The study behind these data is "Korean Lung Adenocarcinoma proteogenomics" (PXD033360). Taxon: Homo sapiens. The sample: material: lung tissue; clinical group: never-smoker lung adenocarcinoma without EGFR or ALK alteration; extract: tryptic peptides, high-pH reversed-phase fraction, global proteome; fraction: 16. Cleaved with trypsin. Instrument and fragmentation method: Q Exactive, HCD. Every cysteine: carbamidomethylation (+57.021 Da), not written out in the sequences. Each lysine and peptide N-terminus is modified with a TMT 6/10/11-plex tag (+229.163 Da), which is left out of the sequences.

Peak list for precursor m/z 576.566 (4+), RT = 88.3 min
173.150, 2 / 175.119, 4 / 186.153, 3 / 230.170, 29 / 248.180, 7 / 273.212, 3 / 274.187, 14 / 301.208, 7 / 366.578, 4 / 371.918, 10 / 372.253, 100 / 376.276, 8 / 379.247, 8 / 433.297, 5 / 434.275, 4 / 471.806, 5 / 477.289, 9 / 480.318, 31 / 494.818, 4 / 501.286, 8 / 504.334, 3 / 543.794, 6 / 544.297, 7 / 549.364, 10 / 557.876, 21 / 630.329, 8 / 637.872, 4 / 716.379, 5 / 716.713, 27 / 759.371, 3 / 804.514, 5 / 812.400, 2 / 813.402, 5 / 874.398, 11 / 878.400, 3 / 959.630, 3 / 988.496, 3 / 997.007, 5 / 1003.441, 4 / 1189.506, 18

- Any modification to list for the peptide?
  No modifications to list.

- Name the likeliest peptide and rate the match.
  AAEEEDEADPKRQK
Reliability: 99%
Alternatives: -

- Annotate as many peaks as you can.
  230.170 -> whole tag, 273.212 -> a1, 301.208 -> b1, 372.253 -> y5+++, 376.276 -> y1, 434.275 -> y7+++, 477.289 -> y8+++, 501.286 -> b3, 504.334 -> y2, 549.364 -> y5-NH3++, 557.876 -> y5++, 630.329 -> b4, 759.371 -> b5, 813.402 -> b11-H2O++, 874.398 -> b6, 1003.441 -> b7, 1189.506 -> b9

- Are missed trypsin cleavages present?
  Yes; the enzyme missed 2, after K11 and R12.

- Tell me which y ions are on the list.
  y1, y2, y5, y7 and y8.

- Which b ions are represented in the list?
  b1, b3, b4, b5, b6, b7 and b9.